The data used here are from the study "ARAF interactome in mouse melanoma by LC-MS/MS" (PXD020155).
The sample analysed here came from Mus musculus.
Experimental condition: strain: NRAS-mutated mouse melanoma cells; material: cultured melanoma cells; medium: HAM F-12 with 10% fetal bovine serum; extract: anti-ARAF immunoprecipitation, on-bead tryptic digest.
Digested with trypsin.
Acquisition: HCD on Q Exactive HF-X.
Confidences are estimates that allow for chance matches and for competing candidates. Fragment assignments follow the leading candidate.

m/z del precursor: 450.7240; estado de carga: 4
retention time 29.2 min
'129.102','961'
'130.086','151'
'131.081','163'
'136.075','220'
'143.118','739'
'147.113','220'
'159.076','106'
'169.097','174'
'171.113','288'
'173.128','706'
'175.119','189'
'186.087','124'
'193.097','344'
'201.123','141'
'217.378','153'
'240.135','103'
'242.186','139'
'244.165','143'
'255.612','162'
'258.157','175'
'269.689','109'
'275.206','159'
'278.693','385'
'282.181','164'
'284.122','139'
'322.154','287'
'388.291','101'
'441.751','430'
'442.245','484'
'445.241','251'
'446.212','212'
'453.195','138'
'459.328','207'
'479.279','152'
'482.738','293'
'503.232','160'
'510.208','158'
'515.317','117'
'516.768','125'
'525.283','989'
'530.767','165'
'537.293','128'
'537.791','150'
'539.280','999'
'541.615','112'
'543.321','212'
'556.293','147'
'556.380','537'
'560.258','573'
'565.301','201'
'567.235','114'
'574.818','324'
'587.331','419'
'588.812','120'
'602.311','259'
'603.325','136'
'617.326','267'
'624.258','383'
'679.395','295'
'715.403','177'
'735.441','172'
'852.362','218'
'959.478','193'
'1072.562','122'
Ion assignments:
175.119,y1+ +R
322.154,y2+ +M[+15.9949]
453.195,y3+ +M
255.612,y4++ +G
567.235,y5+ +G
284.122,y5++
624.258,y6+ +G
602.311,y12++
482.738,b10++
539.280,b11++ +I
588.812,b12++ +V
617.326,b13++ +G
258.157,y2-CH4SO+
560.258,y6-CH4SO+
530.767,b11-NH3++
Best match: NDRGPGGPRGIVGGGMM[+15.9949]R (0.80) or NDRGPGGPRGIVGGGM[+15.9949]MR (0.15)
Localization is not certain.
Organism: Mus musculus | Measured neutral mass: 1798.867 Da